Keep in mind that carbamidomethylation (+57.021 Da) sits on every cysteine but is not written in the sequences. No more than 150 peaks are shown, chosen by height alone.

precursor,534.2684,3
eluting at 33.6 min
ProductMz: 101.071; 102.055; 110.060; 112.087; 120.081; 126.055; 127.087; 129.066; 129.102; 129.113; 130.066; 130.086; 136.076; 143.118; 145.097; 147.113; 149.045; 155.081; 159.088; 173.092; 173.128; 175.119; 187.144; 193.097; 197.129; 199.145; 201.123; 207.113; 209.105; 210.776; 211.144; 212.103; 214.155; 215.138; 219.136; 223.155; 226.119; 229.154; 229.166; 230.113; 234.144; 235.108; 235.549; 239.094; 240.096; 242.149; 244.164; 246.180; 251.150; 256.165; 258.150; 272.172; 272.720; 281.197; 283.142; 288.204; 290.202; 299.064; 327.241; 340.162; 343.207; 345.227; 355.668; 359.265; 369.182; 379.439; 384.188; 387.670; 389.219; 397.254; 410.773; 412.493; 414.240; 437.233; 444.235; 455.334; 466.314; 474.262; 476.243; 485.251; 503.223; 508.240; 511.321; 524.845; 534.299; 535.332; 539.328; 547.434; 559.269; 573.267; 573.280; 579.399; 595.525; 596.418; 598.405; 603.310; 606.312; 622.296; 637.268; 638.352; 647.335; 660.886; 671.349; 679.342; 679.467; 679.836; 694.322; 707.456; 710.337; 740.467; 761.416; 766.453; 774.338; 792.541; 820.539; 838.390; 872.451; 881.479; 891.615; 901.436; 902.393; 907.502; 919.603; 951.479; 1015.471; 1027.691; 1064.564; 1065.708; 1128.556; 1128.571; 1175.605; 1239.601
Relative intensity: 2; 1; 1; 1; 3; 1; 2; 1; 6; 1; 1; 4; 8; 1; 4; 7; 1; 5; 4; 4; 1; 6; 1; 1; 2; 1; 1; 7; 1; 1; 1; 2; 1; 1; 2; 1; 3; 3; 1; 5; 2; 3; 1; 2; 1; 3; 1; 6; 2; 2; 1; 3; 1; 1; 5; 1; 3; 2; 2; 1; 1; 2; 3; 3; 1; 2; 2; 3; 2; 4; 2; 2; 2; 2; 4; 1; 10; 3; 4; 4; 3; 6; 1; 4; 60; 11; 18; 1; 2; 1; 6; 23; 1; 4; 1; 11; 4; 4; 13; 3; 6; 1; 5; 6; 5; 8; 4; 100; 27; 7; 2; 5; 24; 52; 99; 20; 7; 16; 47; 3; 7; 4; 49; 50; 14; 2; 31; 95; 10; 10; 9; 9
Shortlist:
* ATATQILQHEWM[Oxidation]R - 90%
PTMs: oxidation on M12; Calculated mass: 1599.7828 Da; Mass error: +0.4 ppm; Share of listed intensity explained: 24%; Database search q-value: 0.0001; Species: Chlamydomonas reinhardtii
Fragment assignments:
101.07 immonium Q
102.06 immonium E
112.09 immonium R-NH3
129.11 immonium R
145.10 a2
155.08 b2-H2O
173.09 b2
175.12 y1
226.12 b3-H2O
387.67 y5++
444.24 y3-CH4SO
508.24 y3
573.28 y4-CH4SO
637.27 y4
647.34 y10-CH4SO++
679.34 y10++
710.34 y5-CH4SO
774.34 y5
838.39 y6-CH4SO
902.39 y6
951.48 y7-CH4SO
1015.47 y7
1064.56 y8-CH4SO
1128.56 y8
1239.60 y9-NH3
Probable co-eluting peptide: RPLVLQLVK [z=2] - y1 147.11, y2 246.18, y3 359.27, b4 466.31, b5 579.40, b6 707.46, b7 820.54, b8 919.60

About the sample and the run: The biological source of the sample is Chlamydomonas reinhardtii. Recorded for this sample: material: cells, membrane-enriched pellet; treatment: control (UV-B blocked); time: 16 h; medium: High Salt Medium. The protein sample was treated with trypsin for digestion. For these measurements the instrument was Q Exactive HF.